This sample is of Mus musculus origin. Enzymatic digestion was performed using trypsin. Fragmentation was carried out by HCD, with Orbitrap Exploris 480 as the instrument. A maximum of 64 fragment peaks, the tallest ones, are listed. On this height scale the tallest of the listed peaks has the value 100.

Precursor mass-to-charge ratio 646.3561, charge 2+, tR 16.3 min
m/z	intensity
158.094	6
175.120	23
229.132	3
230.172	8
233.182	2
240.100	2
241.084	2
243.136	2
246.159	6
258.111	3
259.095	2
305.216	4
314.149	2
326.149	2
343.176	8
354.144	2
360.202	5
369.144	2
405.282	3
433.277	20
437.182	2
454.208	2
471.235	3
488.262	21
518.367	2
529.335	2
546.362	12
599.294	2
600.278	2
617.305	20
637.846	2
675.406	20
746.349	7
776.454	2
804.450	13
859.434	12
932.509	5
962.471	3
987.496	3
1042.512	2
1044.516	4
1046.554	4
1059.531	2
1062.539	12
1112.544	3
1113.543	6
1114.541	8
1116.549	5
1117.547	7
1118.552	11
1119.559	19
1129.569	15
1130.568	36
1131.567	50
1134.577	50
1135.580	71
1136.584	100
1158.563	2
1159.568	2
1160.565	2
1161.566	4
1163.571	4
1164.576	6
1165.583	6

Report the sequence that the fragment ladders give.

The precursor sits at m/z 646.3561 with charge 2+, so the neutral mass is 1290.698 Da.

y ladder (C-terminus first), start = water + proton (19.018):
y1 175.120: +156.102 = R
y2 246.159: +71.039 = A
y3 360.202: +114.043 = N
y4 488.262: +128.060 = Q
y5 617.305: +129.043 = E
y6 746.349: +129.044 = E
y7 859.434: +113.085 = L/I
End of the y ladder to MH+: 432.27 = Q with the terminal +304.21

b-ion ladder, read starting at the N-terminus, from a single proton (1.007):
b1 433.277: +432.270 = Q with the terminal +304.21
b2 546.362: +113.085 = L/I
b3 675.406: +129.044 = E
b4 804.450: +129.044 = E
b5 932.509: +128.059 = Q
b6 1046.554: +114.045 = N
Gap from the last b ion to MH+ - H2O: 227.14 = maybe A + R, or L/I + N, or Q + V; order not shown

We match the spectrum to [+304.2071]-QLEEQNAR, calculated mass 1290.685 Da. Telling L from I takes more than these masses.

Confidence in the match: high
Marked peaks:
158.094  y1-17
175.120  y1
229.132  y2-17
246.159  y2
305.216  cleaved tag
314.149  internal QNA
343.176  y3-17
360.202  y3
405.282  a1
433.277  b1
471.235  y4-17
488.262  y4
518.367  a2
529.335  b2-17
546.362  b2
599.294  y5-18
600.278  y5-17
617.305  y5
637.846  p-17^2
675.406  b3
746.349  y6
776.454  a4
804.450  b4
859.434  y7
932.509  b5
1046.554  b6